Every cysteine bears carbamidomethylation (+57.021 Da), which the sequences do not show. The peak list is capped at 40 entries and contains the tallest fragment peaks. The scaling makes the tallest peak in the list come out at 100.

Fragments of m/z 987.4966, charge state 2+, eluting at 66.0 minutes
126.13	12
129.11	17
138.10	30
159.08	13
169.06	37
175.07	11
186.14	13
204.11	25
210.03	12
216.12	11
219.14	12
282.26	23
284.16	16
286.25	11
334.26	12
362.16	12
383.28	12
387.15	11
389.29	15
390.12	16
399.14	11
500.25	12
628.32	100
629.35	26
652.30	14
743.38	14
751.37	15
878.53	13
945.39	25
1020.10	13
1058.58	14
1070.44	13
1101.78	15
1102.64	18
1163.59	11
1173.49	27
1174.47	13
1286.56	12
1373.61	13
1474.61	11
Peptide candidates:
  AFPALTSLDLSDN[Deamidated]PGLGER	very likely, 90%
Modifications: deamidation on N13
Chemical formula: C86H136N22O31
Theoretical neutral mass: 1972.9742 Da
Mass error: +2.3 ppm
Interpreted peaks: y1+ at 175.07; b2+ at 219.14; b4+ at 387.15; b5+ at 500.25; y6+ at 628.32; y6+ 13C at 629.35; y7+ at 743.38; y17++ at 878.53; y9+ at 945.39; y10+ at 1058.58; y11+ at 1173.49; y11+ 13C at 1174.47; y12+ at 1286.56; y13+ at 1373.61; y14+ at 1474.61

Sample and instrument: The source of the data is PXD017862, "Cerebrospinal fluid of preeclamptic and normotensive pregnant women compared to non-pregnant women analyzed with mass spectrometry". Species sampled: Homo sapiens. CSF (1 mL) taken before anesthetic administration, centrifuged within one hour, stored at -80 °C; label-free LC-MS/MS on an Orbitrap Fusion Lumos. Recorded for this sample: material: cerebrospinal fluid. Digestion enzyme: trypsin. Instrument and fragmentation method: Orbitrap Fusion Lumos, HCD. Fragment masses are of low resolution, good to about 0.5 m/z.